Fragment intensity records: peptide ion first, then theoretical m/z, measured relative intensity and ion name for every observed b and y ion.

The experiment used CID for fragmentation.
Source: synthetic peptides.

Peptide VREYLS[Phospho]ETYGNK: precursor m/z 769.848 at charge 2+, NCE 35
	256.177(0.080) (b2)
	261.156(0.120) (y2)
	318.177(0.230) (y3)
	356.169(0.050) (y6(2+))
	385.219(0.190) (b3)
	414.686(0.070) (b6(2+))
	439.668(0.040) (y7(2+))
	479.208(0.020) (b7(2+))
	481.241(0.360) (y4)
	496.210(0.050) (y8(2+))
	548.283(0.370) (b4)
	577.742(0.040) (y9(2+))
	582.288(0.950) (y5)
	611.263(0.040) (b9(2+))
	639.774(0.110) (b10(2+))
	642.263(0.210) (y10(2+))
	661.367(0.710) (b5)
	696.795(0.170) (b11(2+))
	711.331(1.000) (y6)
	828.365(0.020) (b6)
	878.329(0.390) (y7)
	957.408(0.080) (b7)
	991.413(0.100) (y8)
	1058.455(0.040) (b8)
	1154.477(0.090) (y9)
	1221.519(0.080) (b9)
	1278.540(0.090) (b10)
	1283.519(0.040) (y10)
	1392.583(0.140) (b11)

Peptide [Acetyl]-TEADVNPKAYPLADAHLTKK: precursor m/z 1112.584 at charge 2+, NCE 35
	344.145(0.080) (b3)
	376.255(0.050) (y3)
	459.172(0.350) (b4)
	489.340(0.070) (y4)
	547.322(0.010) (y10(2+))
	558.241(0.240) (b5)
	626.398(0.100) (y5)
	628.854(0.030) (y11(2+))
	664.372(0.050) (y12(2+))
	671.338(0.030) (b12(2+))
	672.284(0.040) (b6)
	697.436(0.610) (y6)
	706.856(0.040) (b13(2+))
	728.420(0.060) (y13(2+))
	764.370(0.010) (b14(2+))
	769.336(0.050) (b7)
	776.946(0.500) (y14(2+))
	799.888(0.010) (b15(2+))
	812.462(0.120) (y7)
	833.967(0.210) (y15(2+))
	868.418(0.400) (b16(2+))
	883.500(0.690) (y8)
	924.960(0.300) (b17(2+))
	941.015(0.090) (y17(2+))
	968.468(0.450) (b9)
	975.484(0.280) (b18(2+))
	976.534(0.250) (y18(2+))
	996.584(0.050) (y9)
	1039.531(0.700) (b19(2+))
	1041.055(0.130) (y19(2+))
	1093.636(1.000) (y10)
	1131.532(0.210) (b10)
	1256.700(0.690) (y11)
	1327.737(0.540) (y12)
	1341.668(0.020) (b12)
	1412.706(0.020) (b13)
	1455.832(0.110) (y13)
	1527.733(0.510) (b14)
	1552.885(0.650) (y14)
	1598.770(0.110) (b15)
	1666.927(0.150) (y15)
	1735.829(0.100) (b16)
	1765.996(0.020) (y16)
	1848.913(0.110) (b17)
	1949.960(0.020) (b18)

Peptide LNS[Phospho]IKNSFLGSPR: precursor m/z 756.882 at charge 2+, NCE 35
	228.134(0.070) (b2)
	272.172(0.180) (y2)
	338.692(0.110) (y6(2+))
	359.204(0.180) (y3)
	382.208(0.160) (y7(2+))
	395.133(0.120) (b3)
	416.225(0.450) (y4)
	439.230(0.010) (y8(2+))
	492.731(0.030) (b8(2+))
	503.277(0.110) (y9(2+))
	508.217(0.070) (b4)
	529.309(0.420) (y5)
	559.819(0.560) (y10(2+))
	577.784(0.030) (b10(2+))
	621.300(0.030) (b11(2+))
	636.312(0.150) (b5)
	643.319(0.380) (y11(2+))
	669.826(0.040) (b12(2+))
	676.378(0.320) (y6)
	700.340(0.140) (y12(2+))
	750.355(0.060) (b6)
	763.410(0.310) (y7)
	837.387(0.090) (b7)
	877.453(1.000) (y8)
	984.455(0.140) (b8)
	1005.548(0.760) (y9)
	1097.539(0.110) (b9)
	1118.632(0.530) (y10)
	1154.561(0.040) (b10)
	1241.593(0.090) (b11)
	1285.630(0.040) (y11)
	1338.645(0.020) (b12)

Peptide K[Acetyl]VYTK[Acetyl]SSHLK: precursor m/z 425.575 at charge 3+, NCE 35
	147.113(0.030) (y1)
	242.648(0.040) (y4(2+))
	260.197(0.080) (y2)
	270.181(0.160) (b2)
	286.164(0.040) (y5(2+))
	352.703(0.030) (b5(2+))
	371.216(0.060) (y6(2+))
	396.219(0.020) (b6(2+))
	397.256(0.050) (y3)
	433.245(0.050) (b3)
	484.288(0.090) (y4)
	503.272(1.000) (y8(2+))
	508.264(0.360) (b8(2+))
	534.292(0.060) (b4)
	552.806(0.180) (y9(2+))
	564.806(0.070) (b9(2+))
	571.320(0.300) (y5)
	704.398(0.020) (b5)
	741.425(0.050) (y6)
	842.473(0.020) (y7)

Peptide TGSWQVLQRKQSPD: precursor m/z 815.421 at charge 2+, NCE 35
	231.098(0.060) (y2)
	246.108(0.010) (b3)
	318.130(0.100) (y3)
	429.725(0.020) (y7(2+))
	432.188(0.060) (b4)
	446.188(0.080) (y4)
	486.267(0.020) (y8(2+))
	528.783(0.050) (b9(2+))
	535.801(0.040) (y9(2+))
	560.246(0.070) (b5)
	574.283(0.150) (y5)
	592.830(0.130) (b10(2+))
	599.831(0.060) (y10(2+))
	656.860(0.910) (b11(2+))
	659.315(0.150) (b6)
	692.870(0.300) (y11(2+))
	700.376(1.000) (b12(2+))
	730.384(0.330) (y6)
	736.386(0.340) (y12(2+))
	748.902(0.290) (b13(2+))
	764.897(0.160) (y13(2+))
	772.399(0.260) (b7)
	858.443(0.190) (y7)
	900.457(0.060) (b8)
	971.527(0.400) (y8)
	1056.558(0.240) (b9)
	1070.595(0.270) (y9)
	1184.653(0.490) (b10)
	1198.654(0.070) (y10)
	1312.712(0.200) (b11)
	1399.744(0.050) (b12)